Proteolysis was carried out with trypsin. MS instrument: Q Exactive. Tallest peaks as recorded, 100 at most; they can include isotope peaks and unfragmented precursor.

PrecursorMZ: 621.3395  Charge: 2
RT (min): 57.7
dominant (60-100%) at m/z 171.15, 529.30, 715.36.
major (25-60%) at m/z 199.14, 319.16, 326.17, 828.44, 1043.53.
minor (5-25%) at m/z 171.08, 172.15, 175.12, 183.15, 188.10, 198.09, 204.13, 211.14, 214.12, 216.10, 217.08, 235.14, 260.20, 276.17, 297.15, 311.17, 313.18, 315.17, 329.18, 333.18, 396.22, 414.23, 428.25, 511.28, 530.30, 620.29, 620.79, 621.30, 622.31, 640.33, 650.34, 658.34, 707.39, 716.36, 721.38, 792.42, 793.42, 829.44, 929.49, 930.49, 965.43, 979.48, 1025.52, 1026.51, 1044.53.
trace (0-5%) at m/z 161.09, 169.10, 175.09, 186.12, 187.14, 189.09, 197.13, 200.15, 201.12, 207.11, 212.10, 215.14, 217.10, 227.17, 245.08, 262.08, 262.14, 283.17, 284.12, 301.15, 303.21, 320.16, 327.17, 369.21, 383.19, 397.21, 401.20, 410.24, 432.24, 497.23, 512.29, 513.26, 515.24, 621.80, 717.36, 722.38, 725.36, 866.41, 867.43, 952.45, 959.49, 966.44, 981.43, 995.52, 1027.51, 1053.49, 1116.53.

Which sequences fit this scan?
VVNTLGEPIDGK
Estimated probability: 0.99

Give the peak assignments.
y2 +GK 204.13
y3 +D 319.16
y4 +I 432.24
y5 +P 529.30
y6 +E 658.34
y7 +G 715.36
y8 +L 828.44
y9 +T 929.49
y10 +N 1043.53
b2 +VV 199.14
b3 +N 313.18
b4 +T 414.23
y2-18 186.12
y3-18 301.15
y5-18 511.28
y6-18 640.33
y10-18 1025.52
y10-17 1026.51
y10-18^2 513.26
b4-18 396.22
b8-18 792.42
a2 171.15
int(PI-28) 183.15
int(TL-28) 187.14
int(NT-28) 188.10
int(TL-18) 197.13
int(NT-18) 198.09
int(PI) 211.14
int(VN) 214.12
int(TL) 215.14
int(NT) 216.10
int(GEP) 284.12
int(VNT-18) 297.15
int(VNT) 315.17
int(PID) 326.17
int(PIDG) 383.19
int(TLGE) 401.20
int(VNTL) 428.25
a2 iso1 172.15
b2 iso1 200.15
int(NT) iso1 217.10
y3 iso1 320.16
int(PID) iso1 327.17
y5-18 iso1 512.29
y5 iso1 530.30
y7 iso1 716.36
y7 iso2 717.36
b8-18 iso1 793.42
y8 iso1 829.44
y9 iso1 930.49
y10-17 iso1 1027.51
y10 iso1 1044.53